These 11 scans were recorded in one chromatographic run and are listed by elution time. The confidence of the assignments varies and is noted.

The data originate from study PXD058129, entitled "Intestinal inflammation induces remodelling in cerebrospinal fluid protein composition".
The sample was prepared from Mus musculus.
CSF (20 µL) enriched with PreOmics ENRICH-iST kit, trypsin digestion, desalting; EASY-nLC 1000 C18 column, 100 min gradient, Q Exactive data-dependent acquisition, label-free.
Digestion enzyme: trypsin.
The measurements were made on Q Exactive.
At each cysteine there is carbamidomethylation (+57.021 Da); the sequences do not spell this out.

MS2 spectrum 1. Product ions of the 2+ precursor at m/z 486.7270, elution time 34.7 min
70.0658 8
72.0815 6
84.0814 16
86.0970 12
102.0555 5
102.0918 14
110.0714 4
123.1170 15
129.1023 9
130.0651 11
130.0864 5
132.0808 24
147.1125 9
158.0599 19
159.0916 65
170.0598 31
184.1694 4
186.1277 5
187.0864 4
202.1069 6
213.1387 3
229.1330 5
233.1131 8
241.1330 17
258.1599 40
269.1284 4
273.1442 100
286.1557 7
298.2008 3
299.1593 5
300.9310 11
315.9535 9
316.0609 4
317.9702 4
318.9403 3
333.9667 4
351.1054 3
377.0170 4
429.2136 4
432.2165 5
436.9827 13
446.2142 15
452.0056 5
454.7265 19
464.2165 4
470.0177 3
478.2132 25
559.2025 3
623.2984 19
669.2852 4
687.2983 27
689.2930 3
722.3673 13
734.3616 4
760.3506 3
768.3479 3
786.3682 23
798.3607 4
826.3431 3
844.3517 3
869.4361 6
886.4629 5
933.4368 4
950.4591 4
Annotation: {"y1 +K": 147.1125, "y5": 687.2983, "y6 +V": 786.3682, "b2 +WV": 286.1557, "b6": 826.3431, "y1-H2O": 129.1023, "y1-NH3": 130.0864, "y5-CH4SO": 623.2984, "y5-H2O": 669.2852, "y6-CH4SO": 722.3673, "y6-H2O": 768.3479, "a2": 258.1599, "precursor-CH4SO++": 454.7265, "precursor-NH3++": 478.2132, "V immonium": 72.0815, "K-NH3 immonium": 84.0814, "L/I immonium": 86.0970, "E immonium": 102.0555, "W immonium": 159.0916}
Plausible peptides:
- WVEELM[Oxidation]K plus a sodium ion in place of a proton (+21.982 Da), site not determined 40%

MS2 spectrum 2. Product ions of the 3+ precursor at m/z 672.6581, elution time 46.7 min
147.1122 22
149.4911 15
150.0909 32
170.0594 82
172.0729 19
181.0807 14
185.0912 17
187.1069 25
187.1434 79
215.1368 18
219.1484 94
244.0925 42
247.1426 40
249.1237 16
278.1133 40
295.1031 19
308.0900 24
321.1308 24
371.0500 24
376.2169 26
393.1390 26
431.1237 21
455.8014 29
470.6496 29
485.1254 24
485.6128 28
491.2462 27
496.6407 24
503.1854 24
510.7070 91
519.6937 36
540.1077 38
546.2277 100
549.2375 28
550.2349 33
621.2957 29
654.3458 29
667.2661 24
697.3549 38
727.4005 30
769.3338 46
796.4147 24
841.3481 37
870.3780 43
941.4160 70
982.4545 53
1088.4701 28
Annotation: {"y1 +K": 147.1122, "y4 +GAT": 376.2169, "y5 +D": 491.2462, "y7 +YD": 769.3338, "y8 +T": 870.3780, "y9 +A": 941.4160, "b2 +TI": 215.1368, "b7-H2O": 697.3549, "b8-H2O": 796.4147, "a2": 187.1434, "int. DGA": 244.0925}
Plausible peptides:
- TIQDGTVVLM[Oxidation]ATYDDGATK picked at isotope +1 90%

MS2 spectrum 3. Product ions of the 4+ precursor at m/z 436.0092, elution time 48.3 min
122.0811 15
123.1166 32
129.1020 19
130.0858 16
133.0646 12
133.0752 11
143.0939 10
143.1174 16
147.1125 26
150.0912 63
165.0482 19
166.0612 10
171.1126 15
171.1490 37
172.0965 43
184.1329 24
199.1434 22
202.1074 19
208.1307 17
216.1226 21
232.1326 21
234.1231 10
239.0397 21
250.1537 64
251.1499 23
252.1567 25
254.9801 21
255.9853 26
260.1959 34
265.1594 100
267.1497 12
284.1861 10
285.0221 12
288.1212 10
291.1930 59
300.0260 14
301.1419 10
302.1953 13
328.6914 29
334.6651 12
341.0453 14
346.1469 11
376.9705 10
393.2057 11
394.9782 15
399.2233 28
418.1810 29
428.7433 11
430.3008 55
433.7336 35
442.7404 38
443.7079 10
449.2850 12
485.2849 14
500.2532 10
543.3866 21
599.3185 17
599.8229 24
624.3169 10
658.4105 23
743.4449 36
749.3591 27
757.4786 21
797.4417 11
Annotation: {"y1 +K": 147.1125, "y2 +I": 260.1959, "y4 +GL": 430.3008, "y5 +I": 543.3866, "y6 +D": 658.4105, "y7 +V": 757.4786, "b2 +VV": 199.1434, "b4 +LH": 449.2850, "b7 +PNH": 797.4417, "b7++": 399.2233, "b8++ +S": 442.7404, "b11++ +VVD": 599.3185, "y1-H2O": 129.1020, "y1-NH3": 130.0858, "b8-H2O++": 433.7336, "a2": 171.1490, "b11++ M+1": 599.8229}
Plausible peptides:
- VVLHPNHSVVDIGLIK picked at isotope +1 99%

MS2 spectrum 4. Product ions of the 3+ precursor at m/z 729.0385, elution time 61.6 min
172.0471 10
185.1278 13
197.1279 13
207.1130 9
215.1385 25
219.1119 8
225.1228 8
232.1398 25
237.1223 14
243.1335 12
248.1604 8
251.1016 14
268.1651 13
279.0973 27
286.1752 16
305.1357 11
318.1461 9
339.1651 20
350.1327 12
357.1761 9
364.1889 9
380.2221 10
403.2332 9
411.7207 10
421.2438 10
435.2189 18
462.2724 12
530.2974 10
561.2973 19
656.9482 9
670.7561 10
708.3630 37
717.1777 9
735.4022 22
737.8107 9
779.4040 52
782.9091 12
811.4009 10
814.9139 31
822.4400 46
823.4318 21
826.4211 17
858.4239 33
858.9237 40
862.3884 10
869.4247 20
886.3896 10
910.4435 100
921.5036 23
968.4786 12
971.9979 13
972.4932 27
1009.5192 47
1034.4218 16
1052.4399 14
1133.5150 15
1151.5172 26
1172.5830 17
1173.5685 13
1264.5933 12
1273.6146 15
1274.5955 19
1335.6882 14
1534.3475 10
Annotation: {"y2 +TK": 248.1604, "y7": 735.4022, "y8 +S": 822.4400, "y8++": 411.7207, "y9 +V": 921.5036, "y16++": 814.9139, "y17++ +S": 858.4239, "y19++ +NL": 971.9979, "b2 +EI": 243.1335, "b3 +N": 357.1761, "b10": 1052.4399, "b11 +V": 1151.5172, "b12 +I": 1264.5933, "y16-CH4SO++": 782.9091, "b2-H2O": 225.1228, "b3-H2O": 339.1651, "b10-H2O": 1034.4218, "b11-H2O": 1133.5150, "a2": 215.1385, "int. GLM[Oxidation]": 318.1461, "y17++ M+1": 858.9237, "y19++ M+1": 972.4932}
Plausible peptides:
- EINLSPDSSSVIVSGLM[Oxidation]VATK with a sodium ion in place of a proton (+21.982 Da) (unlocalised) 90%

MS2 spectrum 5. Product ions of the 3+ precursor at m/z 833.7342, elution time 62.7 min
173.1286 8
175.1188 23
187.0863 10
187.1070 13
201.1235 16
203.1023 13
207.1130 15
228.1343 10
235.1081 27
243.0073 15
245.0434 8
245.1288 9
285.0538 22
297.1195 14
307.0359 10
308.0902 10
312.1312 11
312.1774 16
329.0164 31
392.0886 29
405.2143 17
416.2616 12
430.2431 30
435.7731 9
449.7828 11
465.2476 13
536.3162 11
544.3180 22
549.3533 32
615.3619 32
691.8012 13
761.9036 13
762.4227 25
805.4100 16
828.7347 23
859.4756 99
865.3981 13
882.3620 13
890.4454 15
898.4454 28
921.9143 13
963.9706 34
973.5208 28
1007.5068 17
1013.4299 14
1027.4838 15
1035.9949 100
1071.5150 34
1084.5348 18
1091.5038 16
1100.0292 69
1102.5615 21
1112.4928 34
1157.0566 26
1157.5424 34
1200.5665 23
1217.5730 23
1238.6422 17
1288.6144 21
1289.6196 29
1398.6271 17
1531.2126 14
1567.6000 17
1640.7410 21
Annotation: none
Plausible peptides: unidentified

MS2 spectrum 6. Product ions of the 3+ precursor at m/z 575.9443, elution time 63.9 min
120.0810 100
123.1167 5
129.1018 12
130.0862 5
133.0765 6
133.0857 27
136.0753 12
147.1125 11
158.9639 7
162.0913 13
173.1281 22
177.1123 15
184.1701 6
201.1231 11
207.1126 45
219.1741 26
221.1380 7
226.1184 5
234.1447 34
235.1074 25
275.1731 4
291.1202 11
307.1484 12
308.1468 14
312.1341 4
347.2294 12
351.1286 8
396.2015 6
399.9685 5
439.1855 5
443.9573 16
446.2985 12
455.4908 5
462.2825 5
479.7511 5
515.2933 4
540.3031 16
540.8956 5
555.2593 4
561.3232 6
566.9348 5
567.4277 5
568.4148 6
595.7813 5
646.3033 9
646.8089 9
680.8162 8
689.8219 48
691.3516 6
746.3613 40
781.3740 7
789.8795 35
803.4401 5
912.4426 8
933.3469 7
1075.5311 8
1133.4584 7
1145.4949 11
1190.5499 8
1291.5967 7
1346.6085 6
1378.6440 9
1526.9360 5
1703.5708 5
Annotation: {"y1 +K": 147.1125, "y2 +S": 234.1447, "y3 +L": 347.2294, "y4 +V": 446.2985, "y5 +D": 561.3232, "y9": 1075.5311, "y10 +D": 1190.5499, "y10++": 595.7813, "y11 +T": 1291.5967, "y11++": 646.3033, "y12 +S": 1378.6440, "y12++": 689.8219, "y13++ +I": 746.3613, "y14++ +S": 789.8795, "b2 +FS": 235.1074, "y1-H2O": 129.1018, "y1-NH3": 130.0862, "y12-H2O++": 680.8162, "y14-NH3++": 781.3740, "a2": 207.1126, "int. SI-CO": 173.1281, "int. SI": 201.1231, "F immonium": 120.0810, "Y immonium": 136.0753, "y11++ M+1": 646.8089}
Plausible peptides:
- FSISTDYSLEDVLSK plus a sodium ion in place of a proton (+21.982 Da), site not determined 90%

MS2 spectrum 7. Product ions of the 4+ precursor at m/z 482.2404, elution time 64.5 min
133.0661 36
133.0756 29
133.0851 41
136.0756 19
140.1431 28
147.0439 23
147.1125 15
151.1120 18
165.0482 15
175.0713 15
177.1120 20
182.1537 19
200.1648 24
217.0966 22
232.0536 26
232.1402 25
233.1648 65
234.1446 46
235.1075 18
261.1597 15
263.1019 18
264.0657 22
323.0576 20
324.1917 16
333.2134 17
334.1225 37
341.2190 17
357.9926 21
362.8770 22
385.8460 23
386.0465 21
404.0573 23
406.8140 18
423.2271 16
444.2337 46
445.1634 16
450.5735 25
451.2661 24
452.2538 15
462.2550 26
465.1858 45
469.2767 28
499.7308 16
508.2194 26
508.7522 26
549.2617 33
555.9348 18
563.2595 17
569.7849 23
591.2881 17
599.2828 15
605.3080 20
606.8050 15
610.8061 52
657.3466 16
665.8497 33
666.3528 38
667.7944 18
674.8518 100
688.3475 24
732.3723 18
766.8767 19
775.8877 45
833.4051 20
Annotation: none
Plausible peptides: no peptide assigned

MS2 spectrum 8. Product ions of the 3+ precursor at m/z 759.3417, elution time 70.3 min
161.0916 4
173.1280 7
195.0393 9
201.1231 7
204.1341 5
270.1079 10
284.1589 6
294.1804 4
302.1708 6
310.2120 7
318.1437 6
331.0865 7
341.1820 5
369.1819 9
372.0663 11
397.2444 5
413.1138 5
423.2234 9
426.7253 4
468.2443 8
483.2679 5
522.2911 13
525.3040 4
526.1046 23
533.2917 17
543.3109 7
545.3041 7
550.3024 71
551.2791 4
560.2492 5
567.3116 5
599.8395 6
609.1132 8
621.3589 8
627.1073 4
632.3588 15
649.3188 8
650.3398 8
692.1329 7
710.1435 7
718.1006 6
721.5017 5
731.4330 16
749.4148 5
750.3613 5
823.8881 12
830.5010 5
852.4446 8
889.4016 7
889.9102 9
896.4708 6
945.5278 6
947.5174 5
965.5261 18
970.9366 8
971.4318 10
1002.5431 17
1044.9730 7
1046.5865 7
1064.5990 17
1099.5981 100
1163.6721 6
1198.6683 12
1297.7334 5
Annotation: {"y2 +FK": 294.1804, "y3 +E": 423.2234, "y5 +PE": 649.3188, "y6 +T": 750.3613, "y14++": 823.8881, "y15++ +M": 889.4016, "y16++ +Y": 970.9366, "b3-H2O": 318.1437, "a2": 161.0916, "y15++ M+1": 889.9102, "y16++ M+1": 971.4318}
Plausible peptides:
- TSFYMGLNQFSDLTPEEFK + a sodium ion in place of a proton (+21.982 Da) (site open) 40%

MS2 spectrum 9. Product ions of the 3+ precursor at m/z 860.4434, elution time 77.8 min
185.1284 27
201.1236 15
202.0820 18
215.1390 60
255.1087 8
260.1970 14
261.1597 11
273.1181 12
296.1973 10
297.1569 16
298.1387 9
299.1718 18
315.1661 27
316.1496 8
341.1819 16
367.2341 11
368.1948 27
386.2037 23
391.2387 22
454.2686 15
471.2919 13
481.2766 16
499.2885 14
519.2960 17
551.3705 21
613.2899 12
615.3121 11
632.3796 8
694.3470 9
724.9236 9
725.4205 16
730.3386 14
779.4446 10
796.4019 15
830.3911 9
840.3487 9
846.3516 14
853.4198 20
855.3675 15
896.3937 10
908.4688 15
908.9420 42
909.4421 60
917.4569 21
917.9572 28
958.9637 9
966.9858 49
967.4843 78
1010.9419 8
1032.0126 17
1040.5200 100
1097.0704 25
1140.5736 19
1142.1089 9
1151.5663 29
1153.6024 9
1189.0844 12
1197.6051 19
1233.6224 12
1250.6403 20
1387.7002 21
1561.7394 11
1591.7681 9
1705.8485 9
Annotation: {"y2 +LK": 260.1970, "y3 +M": 391.2387, "y4 +Q": 519.2960, "y5 +L": 632.3796, "y6 +F": 779.4446, "y9 +NEE": 1151.5663, "y10 +V": 1250.6403, "y11 +H": 1387.7002, "y11++": 694.3470, "y13 +GF": 1591.7681, "y13++": 796.4019, "y14 +N": 1705.8485, "y14++": 853.4198, "y15++ +Q": 917.4569, "y16++ +V": 966.9858, "y17++ +F": 1040.5200, "y18++ +L": 1097.0704, "y19++ +S": 1140.5736, "y20++ +N": 1197.6051, "b2 +LA": 185.1284, "b3 +N": 299.1718, "b4 +S": 386.2037, "b5 +L": 499.2885, "y10-NH3": 1233.6224, "y15-NH3++": 908.9420, "y17-NH3++": 1032.0126, "y20-NH3++": 1189.0844, "b4-H2O": 368.1948, "b5-H2O": 481.2766, "a5": 471.2919, "int. SL": 201.1236, "int. NS": 202.0820, "int. ANS-H2O": 255.1087, "int. LF": 261.1597, "int. ANS": 273.1181, "int. NSL-H2O": 297.1569, "int. NSL": 315.1661, "y15-NH3++ M+1": 909.4421, "y15++ M+1": 917.9572, "y16++ M+1": 967.4843}
Plausible peptides:
- LANSLFVQNGFHVNEEFLQMLK picked at isotope +1 99%

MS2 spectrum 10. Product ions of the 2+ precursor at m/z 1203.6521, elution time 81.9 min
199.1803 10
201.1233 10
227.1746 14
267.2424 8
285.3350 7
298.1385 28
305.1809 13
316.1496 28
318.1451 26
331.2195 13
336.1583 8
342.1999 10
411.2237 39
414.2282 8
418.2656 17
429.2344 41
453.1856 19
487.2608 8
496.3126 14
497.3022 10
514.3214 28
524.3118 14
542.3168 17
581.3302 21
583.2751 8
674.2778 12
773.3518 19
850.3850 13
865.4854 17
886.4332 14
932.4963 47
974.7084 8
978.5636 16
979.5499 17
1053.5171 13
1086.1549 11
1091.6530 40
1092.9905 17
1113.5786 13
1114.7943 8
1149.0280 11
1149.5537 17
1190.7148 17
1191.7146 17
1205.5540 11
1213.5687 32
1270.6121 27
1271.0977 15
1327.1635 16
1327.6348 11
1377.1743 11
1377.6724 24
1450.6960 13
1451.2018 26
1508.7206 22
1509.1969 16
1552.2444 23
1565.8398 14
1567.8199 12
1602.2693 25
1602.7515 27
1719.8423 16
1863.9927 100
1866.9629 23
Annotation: {"y3 +SAK": 305.1809, "y4 +L": 418.2656, "y5 +Y": 581.3302, "y8 +NAV": 865.4854, "y9 +L": 978.5636, "y10 +L": 1091.6530, "y11 +V": 1190.7148, "y17": 1863.9927, "y17++": 932.4963, "b2 +LL": 227.1746, "b3 +D": 342.1999, "b4 +S": 429.2344, "b5 +L": 542.3168, "y2-NH3": 201.1233, "b4-H2O": 411.2237, "b5-H2O": 524.3118, "a2": 199.1803, "a5": 514.3214, "int. LDS-H2O": 298.1385, "int. LDS": 316.1496, "int. PSDTCL": 674.2778, "y11 M+1": 1191.7146}
Plausible peptides:
- LLDSLPSDTCLVLLNAVYLSAK picked at isotope +1 99%

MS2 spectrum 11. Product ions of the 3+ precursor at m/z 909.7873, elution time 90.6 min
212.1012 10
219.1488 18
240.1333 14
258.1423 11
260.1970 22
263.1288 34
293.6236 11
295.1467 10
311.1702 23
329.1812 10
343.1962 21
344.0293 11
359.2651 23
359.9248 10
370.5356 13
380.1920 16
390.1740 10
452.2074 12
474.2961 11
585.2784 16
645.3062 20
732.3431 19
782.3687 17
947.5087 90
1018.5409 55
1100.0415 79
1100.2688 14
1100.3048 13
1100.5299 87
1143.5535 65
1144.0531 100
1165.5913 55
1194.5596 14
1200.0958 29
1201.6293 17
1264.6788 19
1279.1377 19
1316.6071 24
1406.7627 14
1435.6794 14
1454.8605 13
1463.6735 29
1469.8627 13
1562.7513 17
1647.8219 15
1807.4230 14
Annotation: {"y2 +LK": 260.1970, "y3 +V": 359.2651, "y4 +D": 474.2961, "y9": 947.5087, "y10 +A": 1018.5409, "y11 +F": 1165.5913, "y12 +V": 1264.6788, "y19++": 1100.0415, "y20++ +S": 1143.5535, "y21++ +L": 1200.0958, "y23++ +SA": 1279.1377, "b3 +VAS": 258.1423, "b4 +A": 329.1812, "b12": 1316.6071, "b13 +F": 1463.6735, "b14 +V": 1562.7513, "b3-H2O": 240.1333, "b4-H2O": 311.1702, "a13": 1435.6794, "int. FF": 295.1467, "int. ASAL": 343.1962, "y20++ M+1": 1144.0531}
Plausible peptides:
- VASALSPYEQTFFVFAGSSLEDVLK plus a sodium ion in place of a proton (+21.982 Da), site not determined 90%